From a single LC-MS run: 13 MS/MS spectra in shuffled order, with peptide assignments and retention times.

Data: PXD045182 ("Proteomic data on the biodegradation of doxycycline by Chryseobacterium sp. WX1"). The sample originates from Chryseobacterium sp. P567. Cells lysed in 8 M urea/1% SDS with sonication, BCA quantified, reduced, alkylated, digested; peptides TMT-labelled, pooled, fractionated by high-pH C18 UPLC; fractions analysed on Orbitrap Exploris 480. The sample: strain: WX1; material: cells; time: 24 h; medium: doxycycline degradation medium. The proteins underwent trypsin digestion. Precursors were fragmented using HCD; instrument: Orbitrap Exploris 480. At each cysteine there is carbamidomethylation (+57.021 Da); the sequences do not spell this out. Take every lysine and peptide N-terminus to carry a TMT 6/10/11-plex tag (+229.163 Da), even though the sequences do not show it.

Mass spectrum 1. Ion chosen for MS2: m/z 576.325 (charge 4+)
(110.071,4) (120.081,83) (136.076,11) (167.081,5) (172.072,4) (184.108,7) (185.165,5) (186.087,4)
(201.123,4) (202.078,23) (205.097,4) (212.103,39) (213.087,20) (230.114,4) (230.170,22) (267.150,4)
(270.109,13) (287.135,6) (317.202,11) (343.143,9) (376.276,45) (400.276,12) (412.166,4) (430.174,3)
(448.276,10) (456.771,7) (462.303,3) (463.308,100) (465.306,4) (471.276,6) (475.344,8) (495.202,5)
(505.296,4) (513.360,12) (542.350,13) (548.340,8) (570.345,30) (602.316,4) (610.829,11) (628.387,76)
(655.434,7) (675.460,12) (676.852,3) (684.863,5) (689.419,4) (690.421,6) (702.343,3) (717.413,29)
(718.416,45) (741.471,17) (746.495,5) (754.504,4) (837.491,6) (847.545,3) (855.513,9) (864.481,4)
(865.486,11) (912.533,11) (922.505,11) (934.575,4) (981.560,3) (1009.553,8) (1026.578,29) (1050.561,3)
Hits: {"GLLDINGNPNMSTAVISK": "very strong"}
Annotation:
| m/z | ion |
|---|---|
| 230.170 | whole tag |
| 343.143 | internal-PNM |
| 376.276 | y1 |
| 400.276 | b2 |
| 430.174 | internal-PNMS |
| 463.308 | y2 |
| 513.360 | b3 |
| 628.387 | b4 |
| 675.460 | y4 |
| 741.471 | b5 |
| 746.495 | y5 |
| 847.545 | y6 |
| 855.513 | b6 |
| 912.533 | b7 |
| 934.575 | y7 |
| 1009.553 | b8-NH3 |
| 1026.578 | b8 |
RT: 38.1 min

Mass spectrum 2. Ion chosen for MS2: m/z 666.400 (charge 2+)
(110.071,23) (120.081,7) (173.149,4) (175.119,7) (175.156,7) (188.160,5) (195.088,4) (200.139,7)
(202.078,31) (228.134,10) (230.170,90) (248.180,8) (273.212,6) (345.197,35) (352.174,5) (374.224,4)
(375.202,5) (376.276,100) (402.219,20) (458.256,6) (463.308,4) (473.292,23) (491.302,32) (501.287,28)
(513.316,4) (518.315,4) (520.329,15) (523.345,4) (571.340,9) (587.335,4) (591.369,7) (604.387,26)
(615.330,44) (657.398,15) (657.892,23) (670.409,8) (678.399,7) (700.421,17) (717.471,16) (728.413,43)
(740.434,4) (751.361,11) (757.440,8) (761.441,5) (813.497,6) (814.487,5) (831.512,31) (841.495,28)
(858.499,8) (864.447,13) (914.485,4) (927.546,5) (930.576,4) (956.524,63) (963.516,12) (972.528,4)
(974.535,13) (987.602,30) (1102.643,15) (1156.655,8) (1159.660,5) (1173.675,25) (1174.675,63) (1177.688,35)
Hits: {"DGVNLIDK": "very strong"}
Annotation:
| m/z | ion |
|---|---|
| 200.139 | internal-NL-CO |
| 228.134 | internal-NL |
| 230.170 | whole tag |
| 345.197 | b1 |
| 374.224 | a2 |
| 376.276 | y1 |
| 402.219 | b2 |
| 473.292 | a3 |
| 491.302 | y2 |
| 501.287 | b3 |
| 587.335 | a4 |
| 604.387 | y3 |
| 615.330 | b4 |
| 657.398 | precursor-H2O++ |
| 657.892 | precursor-NH3++ |
| 700.421 | a5 |
| 717.471 | y4 |
| 728.413 | b5 |
| 813.497 | y5-H2O |
| 814.487 | y5-NH3 |
| 831.512 | y5 |
| 841.495 | b6 |
| 930.576 | y6 |
| 956.524 | b7 |
| 987.602 | y7 |
RT: 29.8 min

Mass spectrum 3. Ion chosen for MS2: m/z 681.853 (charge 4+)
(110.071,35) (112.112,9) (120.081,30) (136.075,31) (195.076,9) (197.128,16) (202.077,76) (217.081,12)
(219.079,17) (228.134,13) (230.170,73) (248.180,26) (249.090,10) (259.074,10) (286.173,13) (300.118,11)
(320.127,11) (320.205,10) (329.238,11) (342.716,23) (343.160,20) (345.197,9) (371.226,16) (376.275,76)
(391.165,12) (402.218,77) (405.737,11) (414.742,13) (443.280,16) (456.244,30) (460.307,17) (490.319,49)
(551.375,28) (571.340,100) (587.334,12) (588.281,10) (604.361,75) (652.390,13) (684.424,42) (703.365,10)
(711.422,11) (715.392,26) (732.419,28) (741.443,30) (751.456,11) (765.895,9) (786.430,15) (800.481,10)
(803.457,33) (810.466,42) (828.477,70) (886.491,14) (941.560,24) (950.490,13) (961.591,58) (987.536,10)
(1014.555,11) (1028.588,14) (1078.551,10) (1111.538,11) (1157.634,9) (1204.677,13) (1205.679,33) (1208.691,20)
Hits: {"VNQIGSLSETM(ox)AAVQM(ox)AQNNK": "strong"}
Annotation:
| m/z | ion |
|---|---|
| 217.081 | internal-SE |
| 219.079 | internal-M(ox)A |
| 228.134 | internal-VQ |
| 230.170 | whole tag |
| 249.090 | internal-TM(ox) |
| 320.127 | internal-TM(ox)A |
| 329.238 | b1 |
| 371.226 | internal-IGSL |
| 376.275 | y1 |
| 391.165 | internal-TM(ox)AA |
| 443.280 | b2 |
| 490.319 | y2 |
| 571.340 | b3 |
| 587.334 | y3-NH3 |
| 604.361 | y3 |
| 684.424 | b4 |
| 715.392 | y4-NH3 |
| 732.419 | y4 |
| 741.443 | b5 |
| 786.430 | y5-NH3 |
| 800.481 | a6 |
| 803.457 | y5 |
| 810.466 | b6-H2O |
| 828.477 | b6 |
| 886.491 | y6-CH4SO |
| 941.560 | b7 |
| 950.490 | y6 |
| 1014.555 | y7-CH4SO |
| 1028.588 | b8 |
| 1078.551 | y7 |
| 1157.634 | b9 |
RT: 32.5 min

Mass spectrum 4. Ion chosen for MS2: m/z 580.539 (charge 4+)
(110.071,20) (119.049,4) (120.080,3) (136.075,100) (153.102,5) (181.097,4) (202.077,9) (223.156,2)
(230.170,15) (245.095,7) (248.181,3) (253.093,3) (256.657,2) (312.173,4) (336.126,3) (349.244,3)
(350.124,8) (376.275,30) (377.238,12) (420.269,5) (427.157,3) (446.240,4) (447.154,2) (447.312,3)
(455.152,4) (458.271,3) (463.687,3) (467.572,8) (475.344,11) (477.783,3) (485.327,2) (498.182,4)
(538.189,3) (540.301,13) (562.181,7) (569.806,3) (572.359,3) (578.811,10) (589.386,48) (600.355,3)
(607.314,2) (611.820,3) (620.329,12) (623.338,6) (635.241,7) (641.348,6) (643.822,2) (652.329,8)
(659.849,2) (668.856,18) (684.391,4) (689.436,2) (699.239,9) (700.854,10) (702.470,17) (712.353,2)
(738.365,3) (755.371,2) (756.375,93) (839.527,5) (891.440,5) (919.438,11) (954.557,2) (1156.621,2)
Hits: {"FYTDYPM(ox)SDDHINVK": "very strong"}
Annotation:
| m/z | ion |
|---|---|
| 110.071 | H immonium |
| 120.080 | F immonium |
| 136.075 | Y immonium |
| 230.170 | whole tag |
| 245.095 | internal-PM(ox) |
| 253.093 | internal-DH |
| 349.244 | a1 |
| 376.275 | y1 |
| 377.238 | b1 |
| 420.269 | y5++ |
| 447.154 | internal-PM(ox)SD |
| 455.152 | internal-SDDH |
| 467.572 | y10+++ |
| 475.344 | y2 |
| 477.783 | y6++ |
| 540.301 | b2 |
| 562.181 | internal-PM(ox)SDD |
| 569.806 | y8-H2O++ |
| 572.359 | y3-NH3 |
| 578.811 | y8++ |
| 589.386 | y3 |
| 620.329 | y9-CH4SO++ |
| 623.338 | b3-H2O |
| 641.348 | b3 |
| 652.329 | y9++ |
| 668.856 | y10-CH4SO++ |
| 699.239 | internal-PM(ox)SDDH |
| 700.854 | y10++ |
| 702.470 | y4 |
| 738.365 | b4-H2O |
| 756.375 | b4 |
| 839.527 | y5 |
| 891.440 | a5 |
| 919.438 | b5 |
| 954.557 | y6 |
| 1156.621 | y8 |
RT: 30.6 min

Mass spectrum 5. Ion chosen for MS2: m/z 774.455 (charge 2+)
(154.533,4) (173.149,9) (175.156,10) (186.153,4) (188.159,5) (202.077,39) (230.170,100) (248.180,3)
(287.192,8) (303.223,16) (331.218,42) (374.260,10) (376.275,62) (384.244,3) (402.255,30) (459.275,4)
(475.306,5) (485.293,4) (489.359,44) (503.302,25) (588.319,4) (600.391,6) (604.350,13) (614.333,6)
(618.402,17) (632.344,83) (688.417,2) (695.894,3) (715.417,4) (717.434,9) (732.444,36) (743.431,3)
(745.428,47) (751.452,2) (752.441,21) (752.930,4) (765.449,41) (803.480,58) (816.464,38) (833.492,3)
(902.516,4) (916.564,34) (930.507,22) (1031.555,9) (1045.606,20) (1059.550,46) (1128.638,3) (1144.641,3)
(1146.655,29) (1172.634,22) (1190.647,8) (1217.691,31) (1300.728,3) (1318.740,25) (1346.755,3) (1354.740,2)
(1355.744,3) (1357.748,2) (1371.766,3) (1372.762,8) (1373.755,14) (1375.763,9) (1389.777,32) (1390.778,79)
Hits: {"TATEIANELK": "very strong"}
Annotation:
| m/z | ion |
|---|---|
| 230.170 | whole tag |
| 303.223 | a1 |
| 331.218 | b1 |
| 374.260 | a2 |
| 376.275 | y1 |
| 384.244 | b2-H2O |
| 402.255 | b2 |
| 475.306 | a3 |
| 485.293 | b3-H2O |
| 489.359 | y2 |
| 503.302 | b3 |
| 600.391 | y3-H2O |
| 604.350 | a4 |
| 614.333 | b4-H2O |
| 618.402 | y3 |
| 632.344 | b4 |
| 715.417 | y4-NH3 |
| 717.434 | a5 |
| 732.444 | y4 |
| 745.428 | b5 |
| 765.449 | precursor-H2O++ |
| 803.480 | y5 |
| 816.464 | b6 |
| 902.516 | a7 |
| 916.564 | y6 |
| 930.507 | b7 |
| 1031.555 | a8 |
| 1045.606 | y7 |
| 1059.550 | b8 |
| 1128.638 | y8-H2O |
| 1144.641 | a9 |
| 1146.655 | y8 |
| 1172.634 | b9 |
| 1217.691 | y9 |
RT: 31.2 min

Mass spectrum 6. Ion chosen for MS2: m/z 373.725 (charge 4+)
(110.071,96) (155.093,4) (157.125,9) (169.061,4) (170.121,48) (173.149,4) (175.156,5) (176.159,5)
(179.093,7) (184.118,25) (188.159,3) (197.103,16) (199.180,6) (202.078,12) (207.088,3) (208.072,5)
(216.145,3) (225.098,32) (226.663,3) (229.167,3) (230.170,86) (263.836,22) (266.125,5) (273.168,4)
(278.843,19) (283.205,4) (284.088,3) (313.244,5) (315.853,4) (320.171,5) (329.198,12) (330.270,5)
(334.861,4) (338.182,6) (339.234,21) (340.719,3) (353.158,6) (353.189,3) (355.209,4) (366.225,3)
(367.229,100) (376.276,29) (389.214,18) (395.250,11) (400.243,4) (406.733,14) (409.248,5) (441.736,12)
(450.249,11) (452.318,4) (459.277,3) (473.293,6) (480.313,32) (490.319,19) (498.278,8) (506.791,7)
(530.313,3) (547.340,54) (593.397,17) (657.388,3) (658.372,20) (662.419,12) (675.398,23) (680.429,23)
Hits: {"HIISHQGNK": "very strong"}
Annotation:
| m/z | ion |
|---|---|
| 110.071 | H immonium |
| 184.118 | b1++ |
| 197.103 | internal-SH-CO |
| 207.088 | internal-SH-H2O |
| 225.098 | internal-SH |
| 230.170 | whole tag |
| 266.125 | internal-HQ |
| 273.168 | b5+++ |
| 315.853 | b6+++ |
| 320.171 | internal-ISH-H2O |
| 334.861 | b7+++ |
| 338.182 | internal-ISH |
| 339.234 | a1 |
| 340.719 | b4++ |
| 353.158 | internal-SHQ |
| 367.229 | b1 |
| 376.276 | y1 |
| 400.243 | b5-H2O++ |
| 406.733 | y5++ |
| 409.248 | b5++ |
| 441.736 | y6-NH3++ |
| 450.249 | y6++ |
| 452.318 | a2 |
| 473.293 | y2-NH3 |
| 480.313 | b2 |
| 490.319 | y2 |
| 498.278 | y7-NH3++ |
| 506.791 | y7++ |
| 530.313 | y3-NH3 |
| 547.340 | y3 |
| 593.397 | b3 |
| 657.388 | y4-H2O |
| 658.372 | y4-NH3 |
| 662.419 | b4-H2O |
| 675.398 | y4 |
| 680.429 | b4 |
RT: 11.0 min

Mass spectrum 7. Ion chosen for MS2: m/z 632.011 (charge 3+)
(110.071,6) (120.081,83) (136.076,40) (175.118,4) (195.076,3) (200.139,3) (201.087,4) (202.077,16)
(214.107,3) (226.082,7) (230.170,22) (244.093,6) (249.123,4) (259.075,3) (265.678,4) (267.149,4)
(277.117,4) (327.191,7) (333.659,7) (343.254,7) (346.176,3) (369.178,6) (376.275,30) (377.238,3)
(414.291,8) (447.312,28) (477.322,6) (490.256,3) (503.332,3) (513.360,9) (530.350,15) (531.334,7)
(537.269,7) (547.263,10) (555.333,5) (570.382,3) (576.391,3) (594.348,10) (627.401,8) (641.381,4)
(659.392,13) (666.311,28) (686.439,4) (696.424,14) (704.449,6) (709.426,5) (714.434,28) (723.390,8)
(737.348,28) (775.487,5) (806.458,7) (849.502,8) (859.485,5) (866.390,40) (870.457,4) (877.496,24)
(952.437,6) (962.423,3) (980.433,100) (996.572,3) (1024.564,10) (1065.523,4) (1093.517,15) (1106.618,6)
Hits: {"IAVGGSYFFEM(ox)AK": "very strong"}
Annotation:
| m/z | ion |
|---|---|
| 120.081 | F immonium |
| 136.076 | Y immonium |
| 230.170 | whole tag |
| 249.123 | internal-FE-CO |
| 277.117 | internal-FE |
| 343.254 | b1 |
| 376.275 | y1 |
| 414.291 | b2 |
| 447.312 | y2 |
| 513.360 | b3 |
| 530.350 | y3-CH4SO |
| 570.382 | b4 |
| 594.348 | y3 |
| 627.401 | b5 |
| 659.392 | y4-CH4SO |
| 686.439 | a6 |
| 696.424 | b6-H2O |
| 714.434 | b6 |
| 723.390 | y4 |
| 806.458 | y5-CH4SO |
| 849.502 | a7 |
| 859.485 | b7-H2O |
| 870.457 | y5 |
| 877.496 | b7 |
| 996.572 | a8 |
| 1024.564 | b8 |
RT: 39.0 min

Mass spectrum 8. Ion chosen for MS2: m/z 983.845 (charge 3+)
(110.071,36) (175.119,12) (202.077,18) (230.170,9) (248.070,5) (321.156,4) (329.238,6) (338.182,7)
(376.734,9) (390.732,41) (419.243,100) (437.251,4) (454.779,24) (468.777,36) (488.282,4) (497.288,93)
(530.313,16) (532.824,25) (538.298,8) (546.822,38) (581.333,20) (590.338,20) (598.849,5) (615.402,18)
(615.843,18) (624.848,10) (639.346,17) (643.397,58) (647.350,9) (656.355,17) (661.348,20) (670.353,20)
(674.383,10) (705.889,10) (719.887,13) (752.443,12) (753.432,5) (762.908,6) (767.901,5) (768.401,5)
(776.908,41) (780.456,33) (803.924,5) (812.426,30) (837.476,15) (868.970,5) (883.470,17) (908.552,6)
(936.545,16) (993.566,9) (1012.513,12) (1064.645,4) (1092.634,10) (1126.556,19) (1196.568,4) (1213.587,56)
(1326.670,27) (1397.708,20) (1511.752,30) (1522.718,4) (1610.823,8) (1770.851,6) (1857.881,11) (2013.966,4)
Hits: {"VSGGLHGVGVSCVNALSNEMITTVYR": "very strong"}
Annotation:
| m/z | ion |
|---|---|
| 110.071 | H immonium |
| 175.119 | y1 |
| 230.170 | whole tag |
| 248.070 | internal-SC |
| 321.156 | y2-NH3 |
| 329.238 | b1 |
| 338.182 | y2 |
| 390.732 | b6++ |
| 419.243 | b7++ |
| 437.251 | y3 |
| 468.777 | b8++ |
| 488.282 | b9-H2O++ |
| 497.288 | b9++ |
| 530.313 | b4 |
| 538.298 | y4 |
| 546.822 | b10++ |
| 581.333 | b11-H2O++ |
| 590.338 | b11++ |
| 615.402 | a5 |
| 639.346 | y5 |
| 643.397 | b5 |
| 661.348 | b12-H2O++ |
| 670.353 | b12++ |
| 719.887 | b13++ |
| 767.901 | b14-H2O++ |
| 768.401 | b14-NH3++ |
| 776.908 | b14++ |
| 780.456 | b6 |
| 812.426 | b15++ |
| 837.476 | b7 |
| 868.970 | b16++ |
| 883.470 | y7 |
| 908.552 | a8 |
| 936.545 | b8 |
| 993.566 | b9 |
| 1012.513 | y8 |
| 1064.645 | a10 |
| 1092.634 | b10 |
| 1126.556 | y9 |
| 1196.568 | y10-NH3 |
| 1213.587 | y10 |
| 1326.670 | y11 |
| 1397.708 | y12 |
| 1511.752 | y13 |
| 1610.823 | y14 |
| 1770.851 | y15 |
| 1857.881 | y16 |
| 2013.966 | y18 |
RT: 38.7 min

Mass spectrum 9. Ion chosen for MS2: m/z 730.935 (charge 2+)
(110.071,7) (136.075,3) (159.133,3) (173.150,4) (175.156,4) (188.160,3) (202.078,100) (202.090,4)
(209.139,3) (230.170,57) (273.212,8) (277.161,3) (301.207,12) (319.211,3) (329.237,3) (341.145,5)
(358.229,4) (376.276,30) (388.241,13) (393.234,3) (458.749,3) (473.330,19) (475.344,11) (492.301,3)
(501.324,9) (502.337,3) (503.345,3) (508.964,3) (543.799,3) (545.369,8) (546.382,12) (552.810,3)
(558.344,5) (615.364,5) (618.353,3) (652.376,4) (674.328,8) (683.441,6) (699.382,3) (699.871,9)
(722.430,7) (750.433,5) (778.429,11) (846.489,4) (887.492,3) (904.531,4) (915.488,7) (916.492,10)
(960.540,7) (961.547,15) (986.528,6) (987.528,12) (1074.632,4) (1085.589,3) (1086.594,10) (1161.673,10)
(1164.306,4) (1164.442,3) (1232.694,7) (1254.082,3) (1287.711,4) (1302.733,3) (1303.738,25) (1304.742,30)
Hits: {"ASIGGYHAVK": "very strong"}
Annotation:
| m/z | ion |
|---|---|
| 110.071 | H immonium |
| 136.075 | Y immonium |
| 230.170 | whole tag |
| 273.212 | a1 |
| 301.207 | b1 |
| 376.276 | y1 |
| 388.241 | b2 |
| 473.330 | a3 |
| 475.344 | y2 |
| 501.324 | b3 |
| 546.382 | y3 |
| 558.344 | b4 |
| 615.364 | b5 |
| 683.441 | y4 |
| 722.430 | precursor-NH3++ |
| 750.433 | a6 |
| 778.429 | b6 |
| 887.492 | a7 |
| 915.488 | b7 |
| 960.540 | y7 |
| 986.528 | b8 |
| 1085.589 | b9 |
RT: 21.1 min

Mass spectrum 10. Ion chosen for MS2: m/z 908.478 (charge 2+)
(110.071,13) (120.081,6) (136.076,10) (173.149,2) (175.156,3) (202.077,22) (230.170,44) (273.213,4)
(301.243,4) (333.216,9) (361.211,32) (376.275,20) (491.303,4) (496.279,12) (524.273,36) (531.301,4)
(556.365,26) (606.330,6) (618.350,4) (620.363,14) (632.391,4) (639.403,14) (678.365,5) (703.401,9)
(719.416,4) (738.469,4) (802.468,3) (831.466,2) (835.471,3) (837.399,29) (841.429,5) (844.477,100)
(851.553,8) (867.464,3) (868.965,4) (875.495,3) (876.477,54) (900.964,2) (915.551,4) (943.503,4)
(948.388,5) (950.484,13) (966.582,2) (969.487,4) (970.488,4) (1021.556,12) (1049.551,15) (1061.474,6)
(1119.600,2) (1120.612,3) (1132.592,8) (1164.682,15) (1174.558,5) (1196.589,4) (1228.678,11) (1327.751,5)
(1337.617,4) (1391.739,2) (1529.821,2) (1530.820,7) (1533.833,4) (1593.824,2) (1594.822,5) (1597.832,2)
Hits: {"MYPTDLVM(ox)PM(ox)K": "very strong"}
Annotation:
| m/z | ion |
|---|---|
| 136.076 | Y immonium |
| 230.170 | whole tag |
| 333.216 | a1 |
| 361.211 | b1 |
| 376.275 | y1 |
| 496.279 | a2 |
| 524.273 | b2 |
| 556.365 | y3-CH4SO |
| 620.363 | y3 |
| 703.401 | y4-CH4SO |
| 802.468 | y5-CH4SO |
| 837.399 | b5 |
| 876.477 | precursor-CH4SO++ |
| 915.551 | y6-CH4SO |
| 950.484 | b6 |
| 1021.556 | a7 |
| 1049.551 | b7 |
| 1132.592 | b8-CH4SO |
| 1196.589 | b8 |
| 1228.678 | y9-CH4SO |
| 1391.739 | y10-CH4SO |
RT: 34.1 min

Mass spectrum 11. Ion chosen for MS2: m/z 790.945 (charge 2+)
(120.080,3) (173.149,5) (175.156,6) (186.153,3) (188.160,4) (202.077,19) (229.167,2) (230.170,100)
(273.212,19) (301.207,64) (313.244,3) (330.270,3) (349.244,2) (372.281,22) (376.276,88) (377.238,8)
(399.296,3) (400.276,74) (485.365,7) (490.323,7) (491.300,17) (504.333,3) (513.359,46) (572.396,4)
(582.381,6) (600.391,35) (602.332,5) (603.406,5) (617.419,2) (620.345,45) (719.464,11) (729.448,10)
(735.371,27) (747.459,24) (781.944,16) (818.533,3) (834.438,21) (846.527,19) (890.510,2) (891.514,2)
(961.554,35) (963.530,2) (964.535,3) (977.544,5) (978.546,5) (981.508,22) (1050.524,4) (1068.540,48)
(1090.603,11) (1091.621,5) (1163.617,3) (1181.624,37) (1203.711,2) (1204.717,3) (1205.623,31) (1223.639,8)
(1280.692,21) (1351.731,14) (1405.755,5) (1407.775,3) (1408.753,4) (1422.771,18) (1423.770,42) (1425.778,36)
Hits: {"AVLSFVDEDK": "strong"}
Annotation:
| m/z | ion |
|---|---|
| 120.080 | F immonium |
| 230.170 | whole tag |
| 273.212 | a1 |
| 301.207 | b1 |
| 372.281 | a2 |
| 376.276 | y1 |
| 400.276 | b2 |
| 485.365 | a3 |
| 491.300 | y2 |
| 513.359 | b3 |
| 572.396 | a4 |
| 582.381 | b4-H2O |
| 600.391 | b4 |
| 602.332 | y3-H2O |
| 620.345 | y3 |
| 719.464 | a5 |
| 729.448 | b5-H2O |
| 735.371 | y4 |
| 747.459 | b5 |
| 781.944 | precursor-H2O++ |
| 818.533 | a6 |
| 834.438 | y5 |
| 846.527 | b6 |
| 961.554 | b7 |
| 981.508 | y6 |
| 1050.524 | y7-H2O |
| 1068.540 | y7 |
| 1090.603 | b8 |
| 1163.617 | y8-H2O |
| 1181.624 | y8 |
| 1205.623 | b9 |
| 1280.692 | y9 |
Another precursor seems to contribute: FIISSGELQK [z=2] - b2 490.323, y2 504.333, b3 603.406, y3 617.419, y6 890.510, b7 963.530, y7 977.544, y9 1203.711
RT: 36.1 min

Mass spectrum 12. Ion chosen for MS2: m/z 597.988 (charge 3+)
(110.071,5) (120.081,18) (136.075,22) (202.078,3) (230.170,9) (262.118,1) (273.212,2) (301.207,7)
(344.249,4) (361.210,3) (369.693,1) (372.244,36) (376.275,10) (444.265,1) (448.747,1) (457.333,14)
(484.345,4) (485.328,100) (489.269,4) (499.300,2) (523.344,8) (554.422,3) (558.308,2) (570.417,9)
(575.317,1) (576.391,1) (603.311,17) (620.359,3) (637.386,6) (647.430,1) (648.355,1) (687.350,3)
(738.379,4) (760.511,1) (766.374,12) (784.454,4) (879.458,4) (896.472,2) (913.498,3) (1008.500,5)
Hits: {"MQNYLEFNFK": "very strong"}
Annotation:
| m/z | ion |
|---|---|
| 120.081 | F immonium |
| 136.075 | Y immonium |
| 230.170 | whole tag |
| 361.210 | b1 |
| 376.275 | y1 |
| 489.269 | b2 |
| 523.344 | y2 |
| 575.317 | a3 |
| 603.311 | b3 |
| 620.359 | y3-NH3 |
| 637.386 | y3 |
| 738.379 | a4 |
| 766.374 | b4 |
| 784.454 | y4 |
| 879.458 | b5 |
| 896.472 | y5-NH3 |
| 913.498 | y5 |
| 1008.500 | b6 |
RT: 40.6 min

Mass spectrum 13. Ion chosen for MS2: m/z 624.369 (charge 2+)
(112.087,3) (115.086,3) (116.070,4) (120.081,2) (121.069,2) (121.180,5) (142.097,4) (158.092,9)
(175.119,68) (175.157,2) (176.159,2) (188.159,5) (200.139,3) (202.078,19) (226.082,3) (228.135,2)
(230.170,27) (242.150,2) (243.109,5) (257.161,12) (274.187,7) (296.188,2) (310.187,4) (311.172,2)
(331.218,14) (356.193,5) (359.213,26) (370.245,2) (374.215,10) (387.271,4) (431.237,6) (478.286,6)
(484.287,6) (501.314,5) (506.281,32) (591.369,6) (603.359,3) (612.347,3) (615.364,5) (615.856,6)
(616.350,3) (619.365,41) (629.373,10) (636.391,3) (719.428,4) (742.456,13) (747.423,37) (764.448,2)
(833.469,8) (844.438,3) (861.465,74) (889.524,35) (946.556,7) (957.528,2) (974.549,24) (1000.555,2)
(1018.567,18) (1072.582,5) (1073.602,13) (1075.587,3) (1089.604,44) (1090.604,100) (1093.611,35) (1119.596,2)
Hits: {"EFIQNIVR": "very strong"}
Annotation:
| m/z | ion |
|---|---|
| 112.087 | R-NH3 immonium |
| 120.081 | F immonium |
| 158.092 | y1-NH3 |
| 175.119 | y1 |
| 200.139 | internal-NI-CO |
| 228.135 | internal-NI |
| 230.170 | whole tag |
| 242.150 | internal-IQ |
| 243.109 | internal-QN |
| 257.161 | y2-NH3 |
| 274.187 | y2 |
| 331.218 | a1 |
| 356.193 | internal-IQN |
| 359.213 | b1 |
| 370.245 | y3-NH3 |
| 387.271 | y3 |
| 478.286 | a2 |
| 484.287 | y4-NH3 |
| 501.314 | y4 |
| 506.281 | b2 |
| 591.369 | a3 |
| 612.347 | y5-NH3 |
| 615.364 | precursor-H2O++ |
| 615.856 | precursor-NH3++ |
| 619.365 | b3 |
| 629.373 | y5 |
| 719.428 | a4 |
| 742.456 | y6 |
| 747.423 | b4 |
| 833.469 | a5 |
| 844.438 | b5-NH3 |
| 861.465 | b5 |
| 889.524 | y7 |
| 946.556 | a6 |
| 957.528 | b6-NH3 |
| 974.549 | b6 |
RT: 33.1 min